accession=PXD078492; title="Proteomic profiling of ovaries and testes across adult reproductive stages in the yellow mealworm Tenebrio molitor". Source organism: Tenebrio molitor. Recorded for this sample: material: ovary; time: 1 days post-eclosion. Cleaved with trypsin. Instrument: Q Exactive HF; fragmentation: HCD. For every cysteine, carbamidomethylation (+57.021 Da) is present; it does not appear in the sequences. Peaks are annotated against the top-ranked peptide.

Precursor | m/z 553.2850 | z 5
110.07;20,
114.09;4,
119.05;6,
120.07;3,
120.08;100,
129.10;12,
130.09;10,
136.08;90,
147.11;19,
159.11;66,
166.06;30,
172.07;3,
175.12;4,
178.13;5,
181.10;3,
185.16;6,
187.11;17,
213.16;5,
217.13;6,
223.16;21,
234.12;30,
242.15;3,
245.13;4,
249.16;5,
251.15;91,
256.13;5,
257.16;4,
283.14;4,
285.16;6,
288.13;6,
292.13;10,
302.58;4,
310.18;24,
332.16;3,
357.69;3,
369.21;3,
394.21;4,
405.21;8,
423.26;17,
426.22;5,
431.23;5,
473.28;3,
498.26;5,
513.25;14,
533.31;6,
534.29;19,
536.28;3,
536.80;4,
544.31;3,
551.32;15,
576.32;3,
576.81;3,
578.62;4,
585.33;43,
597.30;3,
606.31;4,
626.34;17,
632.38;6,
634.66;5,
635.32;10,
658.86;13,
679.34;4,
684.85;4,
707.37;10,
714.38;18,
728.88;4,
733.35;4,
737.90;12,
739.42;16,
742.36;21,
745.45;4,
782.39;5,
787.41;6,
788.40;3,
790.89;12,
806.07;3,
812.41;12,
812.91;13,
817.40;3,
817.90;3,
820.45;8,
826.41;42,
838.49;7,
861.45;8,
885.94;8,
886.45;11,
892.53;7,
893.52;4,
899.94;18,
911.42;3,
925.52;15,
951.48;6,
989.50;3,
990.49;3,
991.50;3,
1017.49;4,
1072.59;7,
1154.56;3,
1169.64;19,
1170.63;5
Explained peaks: y1 147.11, y2 310.18, y3 423.26, y4 551.32, y5 714.38, y5++ 357.69, y6 861.45, y6++ 431.23, b2 251.15, b15+++ 578.62, b17++ 951.48, b17+++ 634.66, y1-H2O 129.10, y1-NH3 130.09, y4-H2O 533.31, y4-NH3 534.29, a2 223.16, internal QL 242.15, internal PSA 256.13, internal YQ 292.13, internal PSAL 369.21, internal YQL 405.21, internal PSALE 498.26, internal PSALEH 635.32, imm H 110.07, imm F 120.08, imm Y 136.08
Peptide call: LHPSALEHFETSLRDPAFYQLYK, good, 90%
Mods: none; Mass error: +0.8 ppm; Backbone bonds with an ion: 8 of 22; Neutral mass: 2761.389 Da; Order not shown by the fragments: L1-H2, P3-D15, P16-A17